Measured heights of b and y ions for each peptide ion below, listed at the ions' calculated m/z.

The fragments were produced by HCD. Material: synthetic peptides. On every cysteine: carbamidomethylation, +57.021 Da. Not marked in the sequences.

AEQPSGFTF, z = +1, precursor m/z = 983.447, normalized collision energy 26
201.09,20 = b2
267.13,20 = y2
329.15,100 = b3
426.20,20 = b4
513.23,30 = b5
570.25,50 = b6
655.31,1000 = y6
717.32,260 = b7
783.37,100 = y7
818.37,120 = b8

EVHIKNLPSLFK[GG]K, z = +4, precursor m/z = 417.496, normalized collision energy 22
147.11,40 = y1
229.12,20 = b2
246.15,10 = y5^3+
268.66,80 = y3^2+
325.21,30 = y4^2+
366.18,30 = b3
389.25,180 = y2
396.91,10 = y9^3+
417.25,1000 = y6^2+
417.75,680 = b7^2+
466.27,20 = b8^2+
473.79,10 = y7^2+
480.29,160 = y11^3+
509.79,260 = b9^2+
513.31,30 = y12^3+
536.32,390 = y3
566.33,110 = b10^2+
607.36,30 = b5
639.86,30 = b11^2+
649.40,70 = y4
736.44,60 = y5
833.49,10 = y6
834.48,40 = b7

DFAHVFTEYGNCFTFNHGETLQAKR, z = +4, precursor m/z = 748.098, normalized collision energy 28
175.12,326 = y1
263.10,84 = b2
374.25,116 = y3
471.20,337 = b4
502.31,105 = y4
520.29,168 = y9^2+
570.27,705 = b5
577.31,179 = y10^2+
608.29,95 = y15^3+
650.84,358 = y11^2+
681.65,84 = y17^3+
701.37,1000 = y12^2+
717.34,263 = b6
721.30,74 = b12^2+
774.90,989 = y13^2+
818.38,189 = b7
845.48,63 = y7
854.91,705 = y14^2+
902.51,379 = y8
911.94,263 = y15^2+
940.45,610 = y16^2+
947.43,716 = b8
1021.98,211 = y17^2+
1039.56,147 = y9
1110.49,232 = b9
1167.51,232 = b10

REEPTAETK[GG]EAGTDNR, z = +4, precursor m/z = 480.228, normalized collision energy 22
253.12,50 = y4^2+
286.15,60 = b2
289.16,210 = y2
307.15,330 = b5^2+
317.15,70 = y6^2+
404.19,270 = y3
407.19,60 = b7^2+
415.19,630 = b3
457.71,50 = b8^2+
501.91,60 = y13^3+
502.74,220 = y8^2+
505.24,230 = y4
512.25,140 = b4
553.27,830 = y9^2+
562.26,540 = y5
613.29,660 = b5
617.79,530 = y10^2+
633.30,270 = y6
643.30,140 = b10^2+
653.31,1000 = y11^2+
684.33,470 = b6
703.83,90 = y12^2+
707.33,50 = b12^2+
762.34,120 = y7
813.37,200 = b7

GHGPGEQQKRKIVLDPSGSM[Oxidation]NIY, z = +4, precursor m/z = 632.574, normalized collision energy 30
182.08,650 = y1
195.09,928 = b2
252.11,241 = b3
295.17,120 = y2
472.60,48 = b13^3+
510.30,157 = b14^3+
535.23,48 = b6
536.95,120 = y14^3+
548.64,422 = b15^3+
580.99,48 = b16^3+
602.32,24 = b11^2+
610.00,169 = b17^3+
629.01,422 = b18^3+
658.02,832 = b19^3+
658.86,24 = b12^2+
665.02,24 = y17^3+
707.03,663 = b20^3+
708.04,145 = y18^3+
708.40,96 = b13^2+
745.04,1000 = b21^3+
764.94,108 = b14^2+
782.74,72 = b22^3+
804.92,84 = y14^2+
822.45,590 = b15^2+
870.98,24 = b16^2+
914.49,72 = b17^2+
943.01,96 = b18^2+
986.52,120 = b19^2+
1060.04,72 = b20^2+
1061.55,24 = y18^2+
1117.06,72 = b21^2+

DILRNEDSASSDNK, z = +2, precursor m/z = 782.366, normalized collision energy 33
147.11,270 = y1
229.12,140 = b2
261.16,1000 = y2
342.20,20 = b3
376.18,170 = y3
463.21,250 = y4
472.23,50 = b8^2+
498.30,120 = b4
507.75,20 = b9^2+
550.25,220 = y5
551.26,50 = b10^2+
611.77,30 = y11^2+
612.35,50 = b5
621.28,60 = y6
668.31,60 = y12^2+
708.32,300 = y7
709.31,80 = b13^2+
724.85,310 = y13^2+
741.39,200 = b6
823.34,70 = y8
856.42,730 = b7
943.45,190 = b8
952.39,30 = y9
1014.49,400 = b9
1066.43,80 = y10
1101.52,260 = b10
1188.55,200 = b11
1222.53,20 = y11
1303.58,830 = b12
1335.61,20 = y12
1417.62,180 = b13